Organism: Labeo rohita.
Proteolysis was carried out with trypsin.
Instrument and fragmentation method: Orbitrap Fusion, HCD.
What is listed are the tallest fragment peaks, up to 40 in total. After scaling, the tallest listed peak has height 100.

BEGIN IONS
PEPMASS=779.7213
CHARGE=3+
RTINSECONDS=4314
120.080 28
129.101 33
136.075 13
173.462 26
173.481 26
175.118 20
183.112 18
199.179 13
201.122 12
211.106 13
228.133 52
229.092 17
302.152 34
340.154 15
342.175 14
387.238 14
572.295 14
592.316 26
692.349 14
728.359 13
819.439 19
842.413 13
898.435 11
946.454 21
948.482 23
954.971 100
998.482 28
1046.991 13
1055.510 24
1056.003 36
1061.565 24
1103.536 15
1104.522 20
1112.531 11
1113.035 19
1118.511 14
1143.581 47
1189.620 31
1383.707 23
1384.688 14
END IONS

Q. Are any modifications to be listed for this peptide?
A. Yes. To be listed: carbamidomethylation on H9.

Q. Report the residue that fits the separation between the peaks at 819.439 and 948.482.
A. The separation is 129.043, consistent with glutamate (E) at residue mass 129.043.

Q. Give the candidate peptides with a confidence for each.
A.
#1 INNSPQNWH(cam)QLENIGNFVR - strong

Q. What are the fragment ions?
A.
120.080 → imm F
175.118 → y1
211.106 → b2-NH3
228.133 → b2
229.092 → int NN
342.175 → b3
592.316 → y5
692.349 → y11²⁺
819.439 → y7
842.413 → y13²⁺
946.454 → y15-NH3²⁺
948.482 → y8
954.971 → y15²⁺
998.482 → y16²⁺
1046.991 → y17-NH3²⁺
1055.510 → y17²⁺
1056.003 → y17²⁺ 13C
1061.565 → y9
1103.536 → y18-H2O²⁺
1112.531 → y18²⁺
1113.035 → y18²⁺ 13C
1189.620 → y10
1383.707 → y11